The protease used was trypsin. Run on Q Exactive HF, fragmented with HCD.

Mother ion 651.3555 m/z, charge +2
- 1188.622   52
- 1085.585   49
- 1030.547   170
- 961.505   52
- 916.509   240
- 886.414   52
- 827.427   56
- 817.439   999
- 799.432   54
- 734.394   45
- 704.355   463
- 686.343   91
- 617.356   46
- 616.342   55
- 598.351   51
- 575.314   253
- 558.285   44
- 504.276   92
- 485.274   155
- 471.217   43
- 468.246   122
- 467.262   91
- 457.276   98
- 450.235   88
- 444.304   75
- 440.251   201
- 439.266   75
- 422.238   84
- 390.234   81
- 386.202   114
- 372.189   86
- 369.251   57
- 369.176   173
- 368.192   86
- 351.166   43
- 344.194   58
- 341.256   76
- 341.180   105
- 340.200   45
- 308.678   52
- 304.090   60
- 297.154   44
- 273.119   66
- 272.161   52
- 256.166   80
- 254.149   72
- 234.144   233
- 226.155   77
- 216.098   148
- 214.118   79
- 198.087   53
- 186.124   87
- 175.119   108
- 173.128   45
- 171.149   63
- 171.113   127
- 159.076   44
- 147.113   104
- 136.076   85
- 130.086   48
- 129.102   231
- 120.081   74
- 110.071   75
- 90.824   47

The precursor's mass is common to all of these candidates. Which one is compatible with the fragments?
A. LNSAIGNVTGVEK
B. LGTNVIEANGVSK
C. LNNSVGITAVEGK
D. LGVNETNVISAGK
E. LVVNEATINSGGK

B fits best. Totals of matched b and y ions: 4 for A, 15 for B, 3 for C, 4 for D and 3 for E.

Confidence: 0.99
Explained peaks:
129.10	y1-18
130.09	y1-17
147.11	y1
159.08	int(GT)
171.11	b2
186.12	int(NV-28)
198.09	int(TN-18)
214.12	int(NV)
216.10	int(TN)
234.14	y2
254.15	b3-18
272.16	b3
273.12	int(GTN)
368.19	b4-18
369.18	b4-17
372.19	int(GTNV)
386.20	b4
390.23	y4
457.28	a5
467.26	b5-18
468.25	b5-17
485.27	b5
504.28	y5
558.29	y6-17
575.31	y6
598.35	b6
686.34	y7-18
704.36	y7
799.43	y8-18
817.44	y8
916.51	y9
1030.55	y10
1188.62	y12